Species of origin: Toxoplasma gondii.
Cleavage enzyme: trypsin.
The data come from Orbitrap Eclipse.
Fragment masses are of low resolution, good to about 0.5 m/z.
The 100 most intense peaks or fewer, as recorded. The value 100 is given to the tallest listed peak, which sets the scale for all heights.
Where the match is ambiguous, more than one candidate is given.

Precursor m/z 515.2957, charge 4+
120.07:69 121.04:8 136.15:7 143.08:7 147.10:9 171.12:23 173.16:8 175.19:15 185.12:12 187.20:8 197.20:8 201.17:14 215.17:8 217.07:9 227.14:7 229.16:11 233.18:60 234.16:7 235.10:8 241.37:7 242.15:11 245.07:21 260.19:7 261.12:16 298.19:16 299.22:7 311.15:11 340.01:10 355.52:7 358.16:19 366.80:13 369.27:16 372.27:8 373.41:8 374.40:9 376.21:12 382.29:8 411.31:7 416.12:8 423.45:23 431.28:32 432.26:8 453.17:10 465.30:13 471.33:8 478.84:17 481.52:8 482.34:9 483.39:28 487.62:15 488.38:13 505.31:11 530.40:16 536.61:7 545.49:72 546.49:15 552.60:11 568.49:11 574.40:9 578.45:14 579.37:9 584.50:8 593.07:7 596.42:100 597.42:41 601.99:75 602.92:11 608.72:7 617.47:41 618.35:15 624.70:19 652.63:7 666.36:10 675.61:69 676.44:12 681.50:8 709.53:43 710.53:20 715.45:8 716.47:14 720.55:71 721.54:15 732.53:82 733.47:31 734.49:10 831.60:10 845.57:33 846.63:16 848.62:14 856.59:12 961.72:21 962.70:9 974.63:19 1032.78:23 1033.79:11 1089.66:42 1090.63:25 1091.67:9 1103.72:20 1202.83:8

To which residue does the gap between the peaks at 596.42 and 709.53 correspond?
The gap equals 113.11 and corresponds to leucine or isoleucine (L/I), which has a residue mass of 113.08.

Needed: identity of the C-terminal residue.
Arginine, R.

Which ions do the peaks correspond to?
175.19 → y1
374.40 → y3
431.28 → y4
530.40 → y5
617.47 → y6
732.53 → y7
366.80 → y7 2+
845.57 → y8
423.45 → y8 2+
974.63 → y9
1089.66 → y10
545.49 → y10 2+
1202.83 → y11
601.99 → y11 2+
675.61 → y12 2+
483.39 → b5
596.42 → b6
709.53 → b7
355.52 → b7 2+
856.59 → b8
715.45 → y7-NH3
593.07 → y11-H2O 2+
578.45 → b6-H2O
568.49 → a6
681.50 → a7
120.07 → Imm-F
432.26 → y4 13C
597.42 → b6 13C
618.35 → y6 13C
710.53 → b7 13C
733.47 → y7 13C
846.63 → y8 13C
1090.63 → y10 13C

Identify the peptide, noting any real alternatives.
KVAPSIIFIDEIDSVGAKR (prob. 0.99)

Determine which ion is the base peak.
m/z 596.42 is assigned as b6, that is, the first 6 residues (KVAPSI), charge 1+.

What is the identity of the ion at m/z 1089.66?
m/z 1089.66: y10, the last 10 residues (DEIDSVGAKR), charge 1+.